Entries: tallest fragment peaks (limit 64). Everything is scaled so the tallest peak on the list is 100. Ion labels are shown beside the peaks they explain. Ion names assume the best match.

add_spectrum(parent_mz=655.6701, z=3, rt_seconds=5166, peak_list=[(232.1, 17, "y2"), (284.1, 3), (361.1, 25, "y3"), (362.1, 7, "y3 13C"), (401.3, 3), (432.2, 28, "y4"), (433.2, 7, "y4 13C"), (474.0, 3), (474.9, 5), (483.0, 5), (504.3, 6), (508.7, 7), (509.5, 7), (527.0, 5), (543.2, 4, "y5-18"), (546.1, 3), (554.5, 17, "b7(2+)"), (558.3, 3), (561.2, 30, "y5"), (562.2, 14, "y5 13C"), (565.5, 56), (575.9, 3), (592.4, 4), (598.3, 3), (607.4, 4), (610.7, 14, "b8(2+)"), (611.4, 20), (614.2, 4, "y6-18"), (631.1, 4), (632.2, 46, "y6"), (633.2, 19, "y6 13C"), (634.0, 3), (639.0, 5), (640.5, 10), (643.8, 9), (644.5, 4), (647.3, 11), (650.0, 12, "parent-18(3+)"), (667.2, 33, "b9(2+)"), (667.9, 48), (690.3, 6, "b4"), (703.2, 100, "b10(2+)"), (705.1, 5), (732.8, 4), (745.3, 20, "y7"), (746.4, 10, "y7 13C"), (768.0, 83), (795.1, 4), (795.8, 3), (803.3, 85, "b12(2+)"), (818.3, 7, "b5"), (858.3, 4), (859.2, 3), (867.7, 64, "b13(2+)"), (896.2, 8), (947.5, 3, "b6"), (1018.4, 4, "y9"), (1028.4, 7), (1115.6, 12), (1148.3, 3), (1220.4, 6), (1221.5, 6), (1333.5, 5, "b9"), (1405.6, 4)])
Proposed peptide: [TMT6plex]-SPLYQEC[Carbamidomethyl]LLAEAEGR
Reliability: 99%
Precursor error: +0.4 ppm
Matched intensity: 60%
Cleavages seen: 10 of 14
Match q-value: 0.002
From protein: Regulator of G-protein signaling 14 (Rgs14, P97492)
Protein's organism: Mus musculus
Precursor neutral mass: 1963.988 Da

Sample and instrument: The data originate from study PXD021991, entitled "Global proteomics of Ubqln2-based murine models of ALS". Species listed for the study: Homo sapiens and Mus musculus. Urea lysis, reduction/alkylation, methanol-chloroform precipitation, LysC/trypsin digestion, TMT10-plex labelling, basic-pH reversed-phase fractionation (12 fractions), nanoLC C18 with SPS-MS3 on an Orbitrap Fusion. Recorded for this sample: material: hippocampus; tmt channels: Ubqln2 knockout and wild type littermates mixed; method: TMT10-plex SPS-MS3, Orbitrap Fusion; fraction: 1. Peptides were generated by digestion with trypsin. MS/MS fragmentation: CID. The fragment scans are low resolution (about ±0.5 m/z).